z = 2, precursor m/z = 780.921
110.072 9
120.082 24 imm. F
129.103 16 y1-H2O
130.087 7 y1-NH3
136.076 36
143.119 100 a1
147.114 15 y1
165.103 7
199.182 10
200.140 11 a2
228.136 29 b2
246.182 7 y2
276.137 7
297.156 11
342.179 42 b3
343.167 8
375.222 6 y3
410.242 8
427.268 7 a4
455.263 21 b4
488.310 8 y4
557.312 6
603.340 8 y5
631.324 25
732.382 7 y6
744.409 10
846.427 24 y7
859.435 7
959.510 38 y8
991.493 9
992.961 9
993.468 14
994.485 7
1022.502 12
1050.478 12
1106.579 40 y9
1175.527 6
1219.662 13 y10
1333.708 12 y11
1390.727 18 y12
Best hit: [+57.0215]-LGNLFLNEDLEVK
Estimated confidence: 85%
Other possibilities: other [15%]
Formula: C70H113N17O23 | Calculated monoisotopic mass: 1559.8195 Da | Matched intensity: 68% | Bond coverage: 12 of 12 | From protein: Serine/threonine-protein kinase PLK1 (PLK1, P53350) | Residues: 179-191 | Observed mass: 1559.827 Da

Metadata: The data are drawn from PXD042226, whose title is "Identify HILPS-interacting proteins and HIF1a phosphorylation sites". The sample is from Homo sapiens. Recorded for this sample: material: RNA pull-down eluate; treatment: bait: biotinylated sense HILPS RNA. The proteins underwent trypsin digestion. Spectra were acquired by HCD fragmentation; the instrument was Q Exactive.